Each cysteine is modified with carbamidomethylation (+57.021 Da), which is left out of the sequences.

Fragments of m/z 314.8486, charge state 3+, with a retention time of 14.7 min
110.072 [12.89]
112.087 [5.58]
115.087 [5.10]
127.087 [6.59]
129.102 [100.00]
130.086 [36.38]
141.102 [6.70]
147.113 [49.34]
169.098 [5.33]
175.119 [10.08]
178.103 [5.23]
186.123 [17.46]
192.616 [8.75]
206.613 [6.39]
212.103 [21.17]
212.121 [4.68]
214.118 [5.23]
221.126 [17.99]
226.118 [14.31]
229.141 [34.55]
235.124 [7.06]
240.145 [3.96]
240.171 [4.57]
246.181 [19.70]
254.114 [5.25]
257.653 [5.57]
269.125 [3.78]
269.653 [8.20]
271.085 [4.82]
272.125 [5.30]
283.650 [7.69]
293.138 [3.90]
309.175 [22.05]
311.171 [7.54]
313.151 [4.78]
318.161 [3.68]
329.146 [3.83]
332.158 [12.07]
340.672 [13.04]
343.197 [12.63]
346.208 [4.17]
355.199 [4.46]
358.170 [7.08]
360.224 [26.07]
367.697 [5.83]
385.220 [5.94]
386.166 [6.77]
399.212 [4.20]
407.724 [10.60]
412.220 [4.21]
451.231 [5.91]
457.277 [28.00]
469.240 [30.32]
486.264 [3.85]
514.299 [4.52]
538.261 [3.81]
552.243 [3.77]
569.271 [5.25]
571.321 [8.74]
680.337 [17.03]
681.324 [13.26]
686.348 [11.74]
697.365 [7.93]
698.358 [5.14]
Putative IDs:
1) KKDGGPNVK: 99%
Modifications: none
Chemical formula: C40H71N13O13
Explained intensity: 72%
Bond coverage: 8 of 8
Source protein: SWI/SNF complex subunit SMARCC2 (SMARCC2, Q8TAQ2)
Protein positions: 5-13
Protein's organism: Homo sapiens
Observed mass: 941.524 Da
Order taken from the database: none
Labelled peaks:
* 129.102 = b2^2
* 130.086 = y1-17
* 147.113 = y1
* 178.103 = b3-17^2
* 186.123 = NV-28 internal
* 206.613 = b4-17^2
* 212.103 = PN internal
* 214.118 = NV internal
* 229.141 = y4^2
* 235.124 = b5-17^2
* 240.171 = b2-17
* 246.181 = y2
* 257.653 = y5^2
* 269.125 = GPN internal
* 283.650 = b6-17^2
* 309.175 = p-17^3
* 311.171 = PNV internal
* 340.672 = b7-17^2
* 343.197 = y3-17
* 355.199 = b3-17
* 358.170 = KDGG internal
* 360.224 = y3
* 399.212 = y8-17^2
* 407.724 = y8^2
* 412.220 = b4-17
* 457.277 = y4
* 469.240 = b5-17
* 486.264 = b5
* 514.299 = y5
* 571.321 = y6
* 680.337 = b7-17
* 686.348 = y7
* 697.365 = b7

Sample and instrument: Source species: Homo sapiens. Sample conditions: material: cell line; strain: PEO1. Protein cleavage by trypsin. Precursors were fragmented using HCD.